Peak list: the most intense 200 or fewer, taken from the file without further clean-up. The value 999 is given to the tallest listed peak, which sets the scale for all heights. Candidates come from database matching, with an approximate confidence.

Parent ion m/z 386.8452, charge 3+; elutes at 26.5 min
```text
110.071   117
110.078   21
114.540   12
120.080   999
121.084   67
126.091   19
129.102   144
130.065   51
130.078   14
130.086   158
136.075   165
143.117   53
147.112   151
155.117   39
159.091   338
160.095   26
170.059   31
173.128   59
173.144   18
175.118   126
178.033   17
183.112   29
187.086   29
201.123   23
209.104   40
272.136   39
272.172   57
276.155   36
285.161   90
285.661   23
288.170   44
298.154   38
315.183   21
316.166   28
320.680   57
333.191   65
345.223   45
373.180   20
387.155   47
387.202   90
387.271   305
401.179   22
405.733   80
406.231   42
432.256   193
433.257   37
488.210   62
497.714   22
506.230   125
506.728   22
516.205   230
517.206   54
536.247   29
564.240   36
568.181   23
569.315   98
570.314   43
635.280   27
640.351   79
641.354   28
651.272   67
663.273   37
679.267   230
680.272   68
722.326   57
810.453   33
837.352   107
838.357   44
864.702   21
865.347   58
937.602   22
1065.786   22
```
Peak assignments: y1 +K 147.112, y2 +W 333.191, y7++ 506.230, b5 663.273, y1-H2O 129.102, y1-NH3 130.086, y2-H2O 315.183, y2-NH3 316.166, y5-H2O 722.326, b7-H2O++ 497.714, a5 635.280, int. DR 272.136, int. RDE 401.179, int. DRDE 516.205, int. RDEY 564.240, F immonium 120.080, Y immonium 136.075, W immonium 159.091, F immonium isotope 121.084, W immonium isotope 160.095, y7++ isotope 506.728, int. DRDE isotope 517.206
Peptide call: FDRDEYWK, fairly confident, 95%
Molecular formula: C54H71N13O16; Monoisotopic mass: 1157.5142 Da; Precursor mass error: -0.3 ppm; Explained intensity: 49%; Bond coverage: 4 of 7; Source protein: U3 small nucleolar RNA-associated protein 10 (UTP10, P42945); Position in protein: 1632-1639; Observed mass: 1157.514 Da; Order not shown by the fragments: D2-E5

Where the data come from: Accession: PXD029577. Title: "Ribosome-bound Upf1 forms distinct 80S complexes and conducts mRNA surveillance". The sample analysed here came from Saccharomyces cerevisiae. RNase I-digested lysates; anti-FLAG immunopurification of ribosomes; sucrose cushion pelleting; short SDS-PAGE, in-gel trypsin digestion; nanoLC C18 reversed-phase, 60 min gradient; data-dependent HCD MS/MS on Orbitrap Fusion Lumos or Q Exactive. Sample conditions: method: Orbitrap Fusion Lumos, C-terminal FLAG tag dataset. The proteins underwent trypsin digestion.